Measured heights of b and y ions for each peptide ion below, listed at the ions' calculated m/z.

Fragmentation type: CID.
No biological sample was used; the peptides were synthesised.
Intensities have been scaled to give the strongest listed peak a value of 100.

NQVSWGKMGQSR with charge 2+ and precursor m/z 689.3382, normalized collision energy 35
243.109 18 b2
262.151 4 y2
342.177 17 b3
382.198 1 y7^2+
429.209 6 b4
447.231 20 y4
466.226 4 b8^2+
475.237 2 y8^2+
494.737 1 b9^2+
568.287 34 y10^2+
578.271 30 y5
602.282 4 b11^2+
615.289 9 b5
632.317 17 y11^2+
672.310 100 b6
706.366 10 y6
763.388 41 y7
800.405 7 b7
931.445 8 b8
949.467 30 y8
988.467 3 b9
1036.499 68 y9
1116.526 2 b10
1135.568 26 y10
1203.557 2 b11

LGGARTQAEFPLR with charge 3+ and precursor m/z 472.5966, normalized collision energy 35
171.113 7 b2
175.119 1 y1
193.132 2 y3^2+
228.134 1 b3
228.140 1 b5^2+
266.666 2 y4^2+
278.664 1 b6^2+
288.203 1 y2
299.171 1 b4
331.187 1 y5^2+
342.693 3 b7^2+
366.706 1 y6^2+
378.212 4 b8^2+
385.256 16 y3
430.735 1 y7^2+
442.733 12 b9^2+
455.272 2 b5
481.259 1 y8^2+
516.267 7 b10^2+
532.324 18 y4
556.320 1 b6
559.309 4 y9^2+
564.793 1 b11^2+
594.828 3 y10^2+
621.336 1 b12^2+
623.339 77 y11^2+
651.849 100 y12^2+
661.367 7 y5
684.379 2 b7
732.404 4 y6
755.416 2 b8
860.462 1 y7
884.458 3 b9
961.510 1 y8
1031.527 1 b10

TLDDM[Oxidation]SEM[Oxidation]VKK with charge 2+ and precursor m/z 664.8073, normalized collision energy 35
215.139 12 b2
275.208 8 y2
330.166 11 b3
369.197 1 y6^2+
374.276 4 y3
442.714 9 y7^2+
445.193 20 b4
500.228 31 y8^2+
521.312 11 y4
557.741 100 y9^2+
591.755 9 b10^2+
592.228 9 b5
614.283 15 y10^2+
650.354 9 y5
679.260 2 b6
737.386 20 y6
808.303 5 b7
884.422 41 y7
955.338 5 b8
999.449 19 y8
1054.407 12 b9
1114.475 44 y9
1182.502 10 b10
1227.560 1 y10

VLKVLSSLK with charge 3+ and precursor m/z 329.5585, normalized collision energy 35
147.113 2 y1
171.131 1 b3^2+
174.118 1 y3^2+
213.160 12 b2
217.634 4 y4^2+
220.665 1 b4^2+
260.197 2 y2
274.176 2 y5^2+
277.207 12 b5^2+
320.723 2 b6^2+
323.710 21 y6^2+
341.255 2 b3
347.229 9 y3
387.758 94 y7^2+
420.781 1 b8^2+
434.261 29 y4
440.323 3 b4
444.300 100 y8^2+
547.345 4 y5
553.407 2 b5
640.439 1 b6
646.413 8 y6
727.471 1 b7
774.508 1 y7

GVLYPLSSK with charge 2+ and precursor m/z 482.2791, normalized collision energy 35
147.113 1 y1
157.097 16 b2
234.145 1 y2
266.160 1 y5^2+
270.181 42 b3
321.177 3 y3
347.692 1 y6^2+
404.234 90 y7^2+
433.245 40 b4
434.261 8 y4
453.768 3 y8^2+
530.297 1 b5
531.314 94 y5
643.381 3 b6
694.377 100 y6
730.413 2 b7
807.461 96 y7
817.445 1 b8

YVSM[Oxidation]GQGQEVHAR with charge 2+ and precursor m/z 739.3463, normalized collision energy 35
246.156 7 y2
263.139 2 b2
350.171 1 b3
370.196 1 y6^2+
383.215 27 y3
482.283 18 y4
491.247 4 y9^2+
497.206 2 b4
554.228 1 b5
564.764 14 y10^2+
608.280 100 y11^2+
611.326 15 y5
616.772 1 b11^2+
652.290 1 b12^2+
657.815 7 y12^2+
682.286 7 b6
796.406 34 y7
867.367 3 b8
924.465 9 y8
981.486 26 y9
996.409 6 b9
1095.478 12 b10
1128.521 3 y10
1215.553 17 y11
1232.536 14 b11
1303.574 8 b12

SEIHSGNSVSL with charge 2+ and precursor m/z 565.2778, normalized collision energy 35
217.082 4 b2
219.134 42 y2
306.143 1 b6^2+
318.202 1 y3
330.166 2 b3
363.164 1 b7^2+
405.234 3 y4
406.680 4 b8^2+
456.215 11 b9^2+
457.241 6 y9^2+
467.225 10 b4
499.731 100 b10^2+
519.277 6 y5
554.257 7 b5
576.299 1 y6
611.278 3 b6
663.331 6 y7
725.321 8 b7
800.390 5 y8
812.353 7 b8
911.422 79 b9
913.474 5 y9
998.454 9 b10
1042.516 1 y10

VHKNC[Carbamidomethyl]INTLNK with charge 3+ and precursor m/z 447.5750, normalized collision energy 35
131.081 1 y2^2+
147.113 6 y1
183.118 1 b3^2+
237.135 36 b2
238.147 5 y4^2+
240.140 2 b4^2+
261.156 8 y2
320.155 4 b5^2+
351.711 2 y6^2+
365.230 5 b3
374.240 9 y3
376.697 26 b6^2+
431.726 6 y7^2+
433.719 6 b7^2+
475.287 25 y4
479.272 2 b4
484.243 7 b8^2+
488.748 3 y8^2+
540.785 16 b9^2+
552.795 100 y9^2+
589.330 70 y5
597.806 36 b10^2+
621.325 79 y10^2+
639.303 4 b5
702.414 5 y6
752.387 4 b6
862.445 2 y7
866.430 2 b7
967.478 1 b8
976.488 7 y8
1080.562 1 b9

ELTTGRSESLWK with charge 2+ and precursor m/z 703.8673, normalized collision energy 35
243.134 3 b2
329.680 1 b6^2+
333.192 28 y2
344.182 1 b3
373.196 1 b7^2+
375.195 1 y6^2+
445.229 3 b4
446.276 6 y3
453.246 1 y7^2+
481.233 2 b9^2+
481.756 2 y8^2+
502.251 1 b5
532.280 8 y9^2+
533.308 31 y4
537.775 4 b10^2+
582.804 29 y10^2+
630.815 14 b11^2+
639.346 53 y11^2+
658.352 7 b6
662.351 3 y5
745.384 3 b7
749.383 8 y6
874.427 37 b8
905.484 2 y7
961.458 15 b9
962.505 13 y8
1063.553 11 y9
1074.543 100 b10
1164.601 14 y10
1260.622 73 b11
1277.685 1 y11

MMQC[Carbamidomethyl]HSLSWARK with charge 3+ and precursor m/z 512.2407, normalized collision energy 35
147.113 1 y1
152.111 1 y2^2+
263.088 7 b2
280.669 1 y4^2+
303.214 5 y2
324.185 4 y5^2+
344.622 1 b5^2+
374.251 5 y3
380.727 3 y6^2+
388.138 3 b6^2+
391.147 4 b3
424.243 7 y7^2+
444.680 2 b7^2+
488.196 6 b8^2+
492.772 100 y8^2+
551.177 2 b4
560.330 7 y4
572.788 17 y9^2+
581.236 2 b9^2+
616.754 2 b10^2+
636.817 80 y10^2+
647.362 15 y5
688.236 2 b5
694.805 5 b11^2+
702.337 66 y11^2+
760.446 2 y6
775.268 1 b6
847.478 2 y7
888.352 2 b7
975.385 1 b8
984.537 1 y8

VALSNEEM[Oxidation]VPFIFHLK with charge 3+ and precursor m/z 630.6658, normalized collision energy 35
199.132 1 y3^2+
260.197 1 y2
284.197 2 b3
329.208 1 y5^2+
371.229 3 b4
397.256 1 y3
451.268 31 y7^2+
485.272 2 b5
500.803 3 y8^2+
544.324 6 y4
574.320 64 y9^2+
614.314 7 b6
638.842 1 y10^2+
657.408 4 y5
703.363 7 y11^2+
743.357 1 b7
760.384 24 y12^2+
803.900 57 y13^2+
804.477 57 y6
815.900 2 b14^2+
860.442 100 y14^2+
872.442 4 b15^2+
890.392 10 b8
895.961 20 y15^2+
901.529 23 y7
989.461 9 b9
1000.598 1 y8
1086.514 1 b10
1147.633 1 y9
1233.582 1 b11
1276.676 1 y10
1346.666 1 b12

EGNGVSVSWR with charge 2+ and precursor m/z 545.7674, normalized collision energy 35
175.119 3 y1
187.071 1 b2
301.114 2 b3
358.136 2 b4
361.198 10 y2
367.203 1 y6^2+
448.230 51 y3
452.735 1 y8^2+
457.204 8 b5
481.246 1 y9^2+
634.331 100 y5
643.305 2 b7
730.337 2 b8
733.399 8 y6
790.421 8 y7
904.464 1 y8
916.416 1 b9
961.485 1 y9

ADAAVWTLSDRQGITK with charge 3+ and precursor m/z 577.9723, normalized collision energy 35
187.071 4 b2
248.160 1 y2
258.108 6 b3
329.146 7 b4
351.716 1 y6^2+
361.245 1 y3
409.230 2 y7^2+
418.266 1 y4
428.214 10 b5
452.746 3 y8^2+
509.288 4 y9^2+
546.325 1 y5
559.812 16 y10^2+
593.796 1 b11^2+
614.293 2 b6
652.852 100 y11^2+
686.336 1 b13^2+
702.386 82 y12^2+
702.426 82 y6
715.341 1 b7
737.904 36 y13^2+
742.878 2 b14^2+
773.423 84 y14^2+
793.402 1 b15^2+
817.453 3 y7
828.425 1 b8
830.936 8 y15^2+
904.485 1 y8
915.457 1 b9
1017.569 1 y9
1030.484 1 b10
1371.665 1 b13